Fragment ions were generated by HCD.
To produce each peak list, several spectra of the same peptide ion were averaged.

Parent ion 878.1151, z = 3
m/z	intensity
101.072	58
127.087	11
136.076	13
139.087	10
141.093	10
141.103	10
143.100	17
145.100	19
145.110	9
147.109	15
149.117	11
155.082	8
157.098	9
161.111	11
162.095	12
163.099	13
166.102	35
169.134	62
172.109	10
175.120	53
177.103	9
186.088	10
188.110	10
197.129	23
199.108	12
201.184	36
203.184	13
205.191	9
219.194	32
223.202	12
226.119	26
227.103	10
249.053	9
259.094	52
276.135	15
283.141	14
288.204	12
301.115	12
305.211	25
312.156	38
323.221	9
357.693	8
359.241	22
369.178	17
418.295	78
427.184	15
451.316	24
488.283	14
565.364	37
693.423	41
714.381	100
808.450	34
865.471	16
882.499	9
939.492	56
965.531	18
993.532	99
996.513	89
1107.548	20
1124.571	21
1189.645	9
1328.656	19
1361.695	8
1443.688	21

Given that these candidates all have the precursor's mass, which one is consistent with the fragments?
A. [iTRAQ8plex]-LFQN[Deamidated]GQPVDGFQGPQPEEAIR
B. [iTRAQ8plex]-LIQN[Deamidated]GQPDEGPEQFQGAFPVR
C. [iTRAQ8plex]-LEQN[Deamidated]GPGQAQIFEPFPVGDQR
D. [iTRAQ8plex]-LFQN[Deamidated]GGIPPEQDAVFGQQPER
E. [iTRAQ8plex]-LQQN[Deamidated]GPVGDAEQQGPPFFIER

Answer: A

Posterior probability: 0.99
Peaks accounted for: immonium Q = 101.07, GP-28 internal = 127.09, GP internal = 155.08, PV-28 internal = 169.13, y1 = 175.12, GQ internal = 186.09, PV internal = 197.13, PE-28 internal = 199.11, QP internal = 226.12, PE internal = 227.10, EE internal = 259.09, FQ internal = 276.14, GQP internal = 283.14, y2 = 288.20, QN[Deamidated]G internal = 301.12, tag ion = 305.21, PVD internal = 312.16, y6(2+) = 357.69, y3 = 359.24, PVDG internal = 369.18, b1 = 418.30, PEEA internal = 427.18, y4 = 488.28, b2 = 565.36, b3 = 693.42, y6 = 714.38, b4 = 808.45, b5 = 865.47, y8 = 939.49, a6 = 965.53, b6 = 993.53, y9 = 996.51, y10-17 = 1107.55, y10 = 1124.57, b8 = 1189.65, y12 = 1328.66, b10 = 1361.70, y13 = 1443.69